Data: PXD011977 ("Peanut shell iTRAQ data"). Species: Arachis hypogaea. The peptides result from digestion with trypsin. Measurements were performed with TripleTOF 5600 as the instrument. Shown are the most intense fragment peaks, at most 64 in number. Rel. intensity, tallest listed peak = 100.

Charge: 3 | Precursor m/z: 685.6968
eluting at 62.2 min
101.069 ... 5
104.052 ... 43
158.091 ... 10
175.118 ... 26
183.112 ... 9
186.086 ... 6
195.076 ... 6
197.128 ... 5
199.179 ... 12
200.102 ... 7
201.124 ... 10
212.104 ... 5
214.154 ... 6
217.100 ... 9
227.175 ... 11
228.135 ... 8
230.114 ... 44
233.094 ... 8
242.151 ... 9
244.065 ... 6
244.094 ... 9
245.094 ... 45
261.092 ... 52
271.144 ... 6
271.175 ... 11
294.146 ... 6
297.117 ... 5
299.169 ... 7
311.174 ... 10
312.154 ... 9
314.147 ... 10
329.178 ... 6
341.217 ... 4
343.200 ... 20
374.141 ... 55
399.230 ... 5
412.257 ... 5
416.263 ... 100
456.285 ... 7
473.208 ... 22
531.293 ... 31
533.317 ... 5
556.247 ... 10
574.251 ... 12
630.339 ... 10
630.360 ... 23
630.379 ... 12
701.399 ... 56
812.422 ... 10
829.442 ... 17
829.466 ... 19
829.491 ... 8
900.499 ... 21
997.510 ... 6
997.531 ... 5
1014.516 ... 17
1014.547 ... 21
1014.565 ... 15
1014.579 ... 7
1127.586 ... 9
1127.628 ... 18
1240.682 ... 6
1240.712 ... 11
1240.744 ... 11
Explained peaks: 175.118 -> y1 +R; 416.263 -> y4 +GAL; 531.293 -> y5 +D; 630.360 -> y6 +V; 701.399 -> y7 +A; 829.442 -> y8 +Q; 900.499 -> y9 +A; 1014.547 -> y10 +N; 1127.628 -> y11 +L; 1240.712 -> y12 +L; 245.094 -> b2 +(ac)-AM; 374.141 -> b3 +E; 473.208 -> b4 +V; 574.251 -> b5 +T; 158.091 -> y1-NH3; 271.175 -> y2-NH3; 399.230 -> y4-NH3; 812.422 -> y8-NH3; 997.510 -> y10-NH3; 556.247 -> b5-H2O; 217.100 -> a2; 183.112 -> internal VT-H2O; 201.124 -> internal VT; 212.104 -> internal TQ-H2O; 214.154 -> internal QI-CO; 227.175 -> internal IL; 228.135 -> internal LN; 230.114 -> internal TQ; 242.151 -> internal QI; 244.094 -> internal DGA; 261.092 -> internal ME; 271.144 -> internal AQA; 314.147 -> internal NAQ; 341.217 -> internal LLN; 343.200 -> internal TQI; 412.257 -> internal LLNA; 456.285 -> internal TQIL; 104.052 -> imm(M)
Ranked matches:
* (ac)-AMEVTQILLNAQAVDGALR (99%)
PTMs: acetylation on the N-terminus
Calculated mass: 2054.0830 Da
Mass error: -7.0 ppm
Explained intensity: 78%
Cleavages seen: 14 of 18
Neutral mass: 2054.069 Da